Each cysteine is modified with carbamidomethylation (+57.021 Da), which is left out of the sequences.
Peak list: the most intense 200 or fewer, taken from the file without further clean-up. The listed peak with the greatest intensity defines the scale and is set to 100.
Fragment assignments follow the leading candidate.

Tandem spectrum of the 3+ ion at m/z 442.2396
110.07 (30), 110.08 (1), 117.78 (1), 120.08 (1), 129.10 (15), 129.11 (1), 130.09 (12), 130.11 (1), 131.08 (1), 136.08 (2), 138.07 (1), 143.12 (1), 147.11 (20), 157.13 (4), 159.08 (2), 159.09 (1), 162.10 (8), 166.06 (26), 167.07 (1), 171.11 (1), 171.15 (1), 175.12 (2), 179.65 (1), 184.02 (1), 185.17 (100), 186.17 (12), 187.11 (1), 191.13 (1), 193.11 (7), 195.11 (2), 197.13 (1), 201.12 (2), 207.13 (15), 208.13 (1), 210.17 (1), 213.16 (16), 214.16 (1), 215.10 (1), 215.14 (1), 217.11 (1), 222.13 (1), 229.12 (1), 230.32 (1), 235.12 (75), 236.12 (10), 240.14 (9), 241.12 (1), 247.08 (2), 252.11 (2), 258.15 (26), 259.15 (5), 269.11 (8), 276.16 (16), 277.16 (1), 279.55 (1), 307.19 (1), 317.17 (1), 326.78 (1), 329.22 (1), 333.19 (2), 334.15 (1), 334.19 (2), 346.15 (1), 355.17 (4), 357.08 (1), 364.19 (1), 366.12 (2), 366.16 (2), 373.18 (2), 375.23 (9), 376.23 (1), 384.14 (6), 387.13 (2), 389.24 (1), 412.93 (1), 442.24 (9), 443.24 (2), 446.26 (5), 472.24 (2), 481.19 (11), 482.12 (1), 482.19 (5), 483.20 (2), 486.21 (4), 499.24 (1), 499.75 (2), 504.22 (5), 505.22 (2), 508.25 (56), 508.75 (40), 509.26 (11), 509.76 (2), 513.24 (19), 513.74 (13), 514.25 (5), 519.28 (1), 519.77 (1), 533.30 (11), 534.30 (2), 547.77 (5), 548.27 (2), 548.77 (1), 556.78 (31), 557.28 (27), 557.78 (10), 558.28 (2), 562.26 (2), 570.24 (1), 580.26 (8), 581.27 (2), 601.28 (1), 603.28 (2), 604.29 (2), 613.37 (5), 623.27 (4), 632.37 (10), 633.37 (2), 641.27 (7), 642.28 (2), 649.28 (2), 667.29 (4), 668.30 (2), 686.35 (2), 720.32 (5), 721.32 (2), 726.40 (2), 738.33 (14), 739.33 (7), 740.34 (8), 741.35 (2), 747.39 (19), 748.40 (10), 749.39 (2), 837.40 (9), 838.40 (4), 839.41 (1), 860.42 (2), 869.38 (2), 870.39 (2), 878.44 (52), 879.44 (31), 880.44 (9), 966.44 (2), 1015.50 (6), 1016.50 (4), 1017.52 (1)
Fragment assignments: immonium H at 110.07, y1-H2O at 129.10, y1-NH3 at 130.09, y1-H2O 13C at 130.11, int SA-CO at 131.08, int AV-CO at 143.12, y1 at 147.11, int SA at 159.08, int AV at 171.11, a2 at 185.17, a2 13C at 186.17, int VS at 187.11, int VP at 197.13, int VE-CO at 201.12, int PH-CO at 207.13, int PH-CO 13C at 208.13, b2 at 213.16, b2 13C at 214.16, int N[+0.9840]V at 215.10, int VE at 229.12, int PH at 235.12, int PH 13C at 236.12, int HM-CO at 241.12, int MN[+0.9840] at 247.08, y2-H2O at 258.15, y2-H2O 13C at 259.15, int HM at 269.11, y2 at 276.16, y2 13C at 277.16, int VPH at 334.19, int MN[+0.9840]V at 346.15, int PHM at 366.16, int N[+0.9840]VSA at 373.18, y3 at 375.23, y3 13C at 376.23, int HMN[+0.9840] at 384.14, y4 at 446.26, int PHMN[+0.9840] at 481.19, int PHMN[+0.9840] 13C at 482.19, int PHMN[+0.9840] 13C2 at 483.20, y9-H2O++ at 499.24, y9++ at 508.25, y9++ 13C at 508.75, y9++ 13C2 at 509.26, y9++ 13C3 at 509.76, y5 at 533.30, y5 13C at 534.30, y10-H2O++ at 547.77, y10-H2O++ 13C at 548.27, y10-H2O++ 13C2 at 548.77, y10++ at 556.78, y10++ 13C at 557.28, y10++ 13C2 at 557.78, y10++ 13C3 at 558.28, int PHMN[+0.9840]V at 580.26, int PHMN[+0.9840]V 13C at 581.27, y6 at 632.37, y6 13C at 633.37, int PHMN[+0.9840]VS at 667.29, int PHMN[+0.9840]VS 13C at 668.30, y7 at 747.39, y7 13C at 748.40, y8-H2O at 860.42, y8 at 878.44, y8 13C at 879.44, y8 13C2 at 880.44, y9 at 1015.50, y9 13C at 1016.50
Top hit: LVPHMN[+0.9840]VSAVEK - confident
Intensity explained: 75%; Source protein: Beta-Ala-His dipeptidase (CNDP1, Q96KN2); Location: 377-388; Protein's organism: Homo sapiens; Measured neutral mass: 1323.697 Da; Order taken from the database: L1-V2

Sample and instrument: The sample comes from Homo sapiens. The protein sample was treated with trypsin for digestion. Ions fragmented via HCD.